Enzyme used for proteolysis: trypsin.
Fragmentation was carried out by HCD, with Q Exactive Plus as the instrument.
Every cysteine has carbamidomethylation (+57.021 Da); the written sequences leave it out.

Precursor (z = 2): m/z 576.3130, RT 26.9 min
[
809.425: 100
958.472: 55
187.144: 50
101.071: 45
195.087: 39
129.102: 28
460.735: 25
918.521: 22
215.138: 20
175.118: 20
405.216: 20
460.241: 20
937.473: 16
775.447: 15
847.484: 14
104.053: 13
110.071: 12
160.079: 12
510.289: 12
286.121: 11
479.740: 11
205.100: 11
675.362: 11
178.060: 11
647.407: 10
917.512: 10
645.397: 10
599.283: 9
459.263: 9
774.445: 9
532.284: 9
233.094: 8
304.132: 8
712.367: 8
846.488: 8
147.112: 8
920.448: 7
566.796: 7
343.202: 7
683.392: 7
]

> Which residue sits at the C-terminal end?
The residue is arginine (R).

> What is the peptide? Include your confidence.
TLQPLHTGER, probability 0.99

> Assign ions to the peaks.
175.118 y1 | 599.283 y5 | 712.367 y6 | 809.425 y7 | 405.216 y7 2+ | 937.473 y8 | 215.138 b2 | 343.202 b3 | 920.448 y8-NH3 | 460.241 y8-H2O 2+ | 460.735 y8-NH3 2+ | 187.144 a2 | 101.071 imm(Q) | 110.071 imm(H)

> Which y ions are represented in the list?
y1, y5, y6, y7 and y8.

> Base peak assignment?
The peak at m/z 809.425 is y7: the last 7 residues (PLHTGER), charge 1+.